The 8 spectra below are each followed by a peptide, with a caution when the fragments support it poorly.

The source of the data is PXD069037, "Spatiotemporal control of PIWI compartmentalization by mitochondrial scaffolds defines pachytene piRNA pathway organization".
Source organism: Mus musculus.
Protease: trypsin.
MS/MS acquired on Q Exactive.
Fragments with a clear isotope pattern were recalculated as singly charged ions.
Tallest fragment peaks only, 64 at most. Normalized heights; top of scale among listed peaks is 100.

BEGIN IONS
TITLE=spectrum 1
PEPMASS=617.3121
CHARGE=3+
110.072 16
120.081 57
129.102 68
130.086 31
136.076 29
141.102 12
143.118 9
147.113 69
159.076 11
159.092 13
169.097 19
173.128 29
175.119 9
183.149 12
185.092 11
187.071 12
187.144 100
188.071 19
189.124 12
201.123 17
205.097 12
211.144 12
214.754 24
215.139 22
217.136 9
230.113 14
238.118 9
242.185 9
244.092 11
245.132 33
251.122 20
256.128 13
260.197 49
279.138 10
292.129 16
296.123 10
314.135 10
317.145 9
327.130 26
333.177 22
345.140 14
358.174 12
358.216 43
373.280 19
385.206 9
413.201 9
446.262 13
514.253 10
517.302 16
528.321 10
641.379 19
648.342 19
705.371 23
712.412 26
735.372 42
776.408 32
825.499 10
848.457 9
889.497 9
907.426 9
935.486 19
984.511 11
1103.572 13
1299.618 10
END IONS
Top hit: ETTVTQSPASLSMAIGEK
Certainty: 0.99
Other candidates: -
Mods: none
Mass error: +0.3 ppm
Matched intensity: 29%
Neutral mass: 1848.914 Da
Specificity: one end was not made by the enzyme
Labelled peaks: y1 at 147.113; y3 at 333.177; y4 at 446.262; y5 at 517.302; y6 at 648.342; y7 at 735.372; y8 at 848.457; y9 at 935.486; y11 at 1103.572; y1-H2O at 129.102; y1-NH3 at 130.086; b3-H2O at 314.135; b4-H2O at 413.201; b5-H2O at 514.253; internal SPA-H2O at 238.118; internal SPA at 256.128; internal TQS at 317.145

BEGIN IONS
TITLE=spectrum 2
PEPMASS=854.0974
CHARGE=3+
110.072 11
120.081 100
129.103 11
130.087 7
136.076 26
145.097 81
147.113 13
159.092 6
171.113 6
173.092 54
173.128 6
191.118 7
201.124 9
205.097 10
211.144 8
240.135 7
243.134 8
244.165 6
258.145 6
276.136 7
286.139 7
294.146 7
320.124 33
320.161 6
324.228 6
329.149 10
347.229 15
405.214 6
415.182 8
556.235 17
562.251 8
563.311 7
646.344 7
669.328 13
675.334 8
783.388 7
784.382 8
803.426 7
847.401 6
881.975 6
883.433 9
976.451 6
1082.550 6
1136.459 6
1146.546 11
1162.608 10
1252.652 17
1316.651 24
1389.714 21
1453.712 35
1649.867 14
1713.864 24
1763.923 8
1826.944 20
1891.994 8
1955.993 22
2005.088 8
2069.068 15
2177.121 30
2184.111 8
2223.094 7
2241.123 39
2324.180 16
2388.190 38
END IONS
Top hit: TAFGDLEIFLHGLGLEHM(+15.99)TDSLK
Certainty: 0.98
Other candidates: -
Mods: oxidation on M18
Mass error: +1.0 ppm
Matched intensity: 76%
Neutral mass: 2559.270 Da
Specificity: one end was not made by the enzyme
Labelled peaks: y1 at 147.113; y3 at 347.229; y7 at 847.401; y8 at 976.451; y10 at 1146.546; y12 at 1316.651; y13 at 1453.712; y16 at 1826.944; y17 at 1955.993; y18 at 2069.068; y19 at 2184.111; y20 at 2241.123; y21 at 2388.190; b2 at 173.092; b3 at 320.161; y1-H2O at 129.103; y1-NH3 at 130.087; y6-CH4SO at 646.344; y10-CH4SO at 1082.550; y12-CH4SO at 1252.652; y13-CH4SO at 1389.714; y15-CH4SO at 1649.867; y17-CH4SO at 1891.994; y18-CH4SO at 2005.088; y20-CH4SO at 2177.121; y20-H2O at 2223.094; y21-CH4SO at 2324.180; a2 at 145.097; internal GL at 171.113; internal SL-CO at 173.128; internal SL at 201.124; internal FG at 205.097; internal LE at 243.134; internal AFG at 276.136; internal GDL at 286.139; internal FGD at 320.124; internal GDLE at 415.182; H immonium at 110.072; F immonium at 120.081

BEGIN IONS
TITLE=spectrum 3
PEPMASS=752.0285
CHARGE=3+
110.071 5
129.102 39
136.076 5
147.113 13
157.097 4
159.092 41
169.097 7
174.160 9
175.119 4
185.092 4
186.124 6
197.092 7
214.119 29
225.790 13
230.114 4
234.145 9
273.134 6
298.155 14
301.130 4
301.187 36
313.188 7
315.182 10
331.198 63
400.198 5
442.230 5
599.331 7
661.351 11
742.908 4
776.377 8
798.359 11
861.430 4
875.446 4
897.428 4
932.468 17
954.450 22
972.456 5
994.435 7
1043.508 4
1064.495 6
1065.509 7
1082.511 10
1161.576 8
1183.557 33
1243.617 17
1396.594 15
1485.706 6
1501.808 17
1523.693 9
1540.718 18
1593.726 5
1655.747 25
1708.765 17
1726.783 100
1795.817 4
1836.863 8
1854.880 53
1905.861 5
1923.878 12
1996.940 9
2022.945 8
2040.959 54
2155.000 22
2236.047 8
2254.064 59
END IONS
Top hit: VNWKADGNSVTQGVDTTQPSK with a sodium ion in place of a proton (+21.982 Da); the site is not settled
Certainty: 0.90
Other candidates: -
Neutral mass: 2253.064 Da
Labelled peaks: y1 at 147.113; y2 at 234.145; y3 at 331.198; y6 at 661.351; y7 at 798.359; y8 at 897.428; y9 at 954.450; y10 at 1082.511; y11 at 1183.557; y15 at 1540.718; y16 at 1655.747; y17 at 1726.783; y18 at 1854.880; y19 at 2040.959; y20 at 2155.000; b2 at 214.119; b3 at 400.198; b5 at 599.331; b9 at 972.456; b15 at 1593.726; b17 at 1795.817; b18 at 1923.878; y1-H2O at 129.102; y3-H2O at 313.188; y3-H2O^2+ at 157.097; y4-NH3 at 442.230; y10-H2O at 1064.495; y15-NH3 at 1523.693; y17-H2O at 1708.765; y18-H2O at 1836.863; y19-H2O at 2022.945; b2-NH3 at 197.092; b18-H2O at 1905.861; a2 at 186.124; precursor at 2254.064; internal PS at 185.092; internal TQ at 230.114; internal NW-CO at 273.134; internal NW at 301.130; internal WK at 315.182; W immonium at 159.092

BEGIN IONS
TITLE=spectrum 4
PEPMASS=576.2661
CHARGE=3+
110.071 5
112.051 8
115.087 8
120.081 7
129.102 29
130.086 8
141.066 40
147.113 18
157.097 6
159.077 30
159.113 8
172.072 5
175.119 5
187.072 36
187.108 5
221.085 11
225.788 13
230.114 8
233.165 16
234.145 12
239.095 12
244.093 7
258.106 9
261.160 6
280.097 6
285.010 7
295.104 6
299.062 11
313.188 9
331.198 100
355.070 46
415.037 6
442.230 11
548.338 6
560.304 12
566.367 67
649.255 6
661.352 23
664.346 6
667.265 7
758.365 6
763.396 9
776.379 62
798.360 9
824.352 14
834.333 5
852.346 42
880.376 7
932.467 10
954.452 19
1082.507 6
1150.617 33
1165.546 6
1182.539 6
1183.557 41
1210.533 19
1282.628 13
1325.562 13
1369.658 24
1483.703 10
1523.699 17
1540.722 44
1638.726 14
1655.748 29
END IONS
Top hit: ADGNSVTQGVDTTQPSK and a sodium ion in place of a proton (+21.982 Da), position not fixed by the fragments
Certainty: 0.90
Other candidates: -
Neutral mass: 1725.776 Da
Labelled peaks: y1 at 147.113; y2 at 234.145; y3 at 331.198; y5 at 560.304; y6 at 661.352; y7 at 798.360; y9 at 954.452; y10 at 1082.507; y11 at 1183.557; y12 at 1282.628; y13 at 1369.658; y14 at 1483.703; y15 at 1540.722; y16 at 1655.748; b2 at 187.072; b3 at 244.093; y1-H2O at 129.102; y1-NH3 at 130.086; y3-H2O at 313.188; y3-H2O^2+ at 157.097; y4-NH3 at 442.230; y11-H2O at 1165.546; y15-NH3 at 1523.699; y16-NH3 at 1638.726; a2 at 159.077; internal SV-CO at 159.113; internal GN at 172.072; internal SV at 187.108; internal TQ at 230.114

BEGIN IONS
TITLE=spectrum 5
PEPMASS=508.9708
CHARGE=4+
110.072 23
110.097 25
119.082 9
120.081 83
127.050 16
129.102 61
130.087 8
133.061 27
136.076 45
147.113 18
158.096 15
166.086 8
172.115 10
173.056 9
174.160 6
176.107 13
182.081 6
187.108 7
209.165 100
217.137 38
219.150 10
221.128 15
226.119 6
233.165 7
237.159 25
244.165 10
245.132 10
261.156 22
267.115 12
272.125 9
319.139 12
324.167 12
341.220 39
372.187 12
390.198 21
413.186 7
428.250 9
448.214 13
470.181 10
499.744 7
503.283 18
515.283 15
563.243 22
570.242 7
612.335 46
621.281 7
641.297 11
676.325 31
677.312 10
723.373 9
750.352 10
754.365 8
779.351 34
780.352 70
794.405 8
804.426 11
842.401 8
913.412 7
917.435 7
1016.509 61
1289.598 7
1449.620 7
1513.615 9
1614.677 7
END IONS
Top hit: GDVFTC(+57.02)SVM(+15.99)HEALHNHY
Certainty: 0.90
Other candidates: -
Mods: carbamidomethylation on C6 and oxidation on M9
Mass error: -1.3 ppm
Matched intensity: 19%
Neutral mass: 2031.854 Da
Specificity: one end was not made by the enzyme
Labelled peaks: y1 at 182.081; y2 at 319.139; y4 at 570.242; y6 at 754.365; y11^2+ at 677.312; y12 at 1513.615; y13 at 1614.677; b2 at 173.056; b3 at 272.125; y11-CH4SO at 1289.598; H immonium at 110.072; F immonium at 120.081; Y immonium at 136.076

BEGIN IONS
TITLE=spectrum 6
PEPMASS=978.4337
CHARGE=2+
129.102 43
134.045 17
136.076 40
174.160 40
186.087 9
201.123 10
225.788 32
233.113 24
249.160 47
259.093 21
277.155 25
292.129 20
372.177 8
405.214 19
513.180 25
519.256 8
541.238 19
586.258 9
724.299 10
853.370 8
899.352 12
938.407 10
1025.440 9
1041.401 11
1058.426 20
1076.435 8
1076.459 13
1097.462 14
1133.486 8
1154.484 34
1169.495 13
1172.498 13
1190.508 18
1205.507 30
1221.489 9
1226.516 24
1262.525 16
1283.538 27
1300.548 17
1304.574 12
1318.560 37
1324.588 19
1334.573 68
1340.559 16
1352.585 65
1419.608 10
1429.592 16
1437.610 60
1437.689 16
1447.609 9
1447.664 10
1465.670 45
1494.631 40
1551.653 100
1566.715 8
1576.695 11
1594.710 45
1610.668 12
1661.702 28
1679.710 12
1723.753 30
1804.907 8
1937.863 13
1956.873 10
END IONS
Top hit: not identified
Neutral mass: 1954.853 Da

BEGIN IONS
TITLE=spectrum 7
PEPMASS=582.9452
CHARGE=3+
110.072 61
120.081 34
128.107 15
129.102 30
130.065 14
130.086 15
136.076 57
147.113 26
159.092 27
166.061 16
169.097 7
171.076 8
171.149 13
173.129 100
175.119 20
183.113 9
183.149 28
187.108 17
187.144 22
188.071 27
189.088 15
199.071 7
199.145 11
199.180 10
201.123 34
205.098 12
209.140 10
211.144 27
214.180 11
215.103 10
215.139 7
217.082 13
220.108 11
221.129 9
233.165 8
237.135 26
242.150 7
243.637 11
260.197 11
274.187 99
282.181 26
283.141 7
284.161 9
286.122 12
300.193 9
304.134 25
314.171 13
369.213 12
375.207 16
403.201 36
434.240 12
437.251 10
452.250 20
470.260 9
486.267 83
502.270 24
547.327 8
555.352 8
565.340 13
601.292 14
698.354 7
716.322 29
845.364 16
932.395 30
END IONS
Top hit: VTCVVVDVSEDDPDVR
Certainty: 0.99
Other candidates: -
Mods: none
Mass error: -0.2 ppm
Matched intensity: 50%
Neutral mass: 1745.814 Da
Labelled peaks: y1 at 175.119; y2 at 274.187; y4 at 486.267; y4^2+ at 243.637; y5 at 601.292; y6 at 716.322; y7 at 845.364; y8 at 932.395; b2 at 201.123; b3 at 304.134; b4 at 403.201; b5 at 502.270; b2-H2O at 183.113; b3-H2O at 286.122; b7-H2O at 698.354; a2 at 173.129; a4 at 375.207; internal VS-H2O at 169.097; internal VV-CO at 171.149; internal VS at 187.108; internal SE-CO at 189.088; internal SE-H2O at 199.071; internal VV at 199.145; internal VD at 215.103; internal SE at 217.082; internal VVD at 314.171

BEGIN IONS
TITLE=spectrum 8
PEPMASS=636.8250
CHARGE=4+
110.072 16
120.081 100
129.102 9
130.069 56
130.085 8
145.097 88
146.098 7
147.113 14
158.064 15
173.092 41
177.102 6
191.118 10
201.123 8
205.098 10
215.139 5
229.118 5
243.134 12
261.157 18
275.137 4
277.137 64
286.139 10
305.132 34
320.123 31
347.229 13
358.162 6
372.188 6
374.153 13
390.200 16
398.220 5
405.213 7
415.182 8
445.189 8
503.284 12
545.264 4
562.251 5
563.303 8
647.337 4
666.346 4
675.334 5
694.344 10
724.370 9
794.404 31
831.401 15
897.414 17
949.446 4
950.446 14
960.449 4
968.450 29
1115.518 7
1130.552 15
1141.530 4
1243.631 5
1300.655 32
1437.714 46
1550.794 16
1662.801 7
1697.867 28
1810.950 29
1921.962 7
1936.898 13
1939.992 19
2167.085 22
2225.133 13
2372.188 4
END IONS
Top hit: TAFGDLEIFLHGLGLEHMTDSLK
Certainty: 0.99
Other candidates: -
Mods: none
Mass error: -0.8 ppm
Matched intensity: 61%
Neutral mass: 2543.271 Da
Specificity: one end was not made by the enzyme
Labelled peaks: y1 at 147.113; y3 at 347.229; y5 at 563.303; y6 at 694.344; y7 at 831.401; y8 at 960.449; y10 at 1130.552; y11 at 1243.631; y12 at 1300.655; y13 at 1437.714; y14 at 1550.794; y15 at 1697.867; y16 at 1810.950; y17 at 1939.992; y17^3+ at 647.337; y20 at 2225.133; y21 at 2372.188; b2 at 173.092; y1-H2O at 129.102; y1-NH3 at 130.085; a2 at 145.097; internal FG-CO at 177.102; internal SL at 201.123; internal FG at 205.098; internal LE-CO at 215.139; internal DL at 229.118; internal LE at 243.134; internal GDL at 286.139; internal FGD at 320.123; internal DLE at 358.162; internal EIF at 390.200; internal FLH at 398.220; internal GDLE at 415.182; internal LEIF at 503.284; H immonium at 110.072; F immonium at 120.081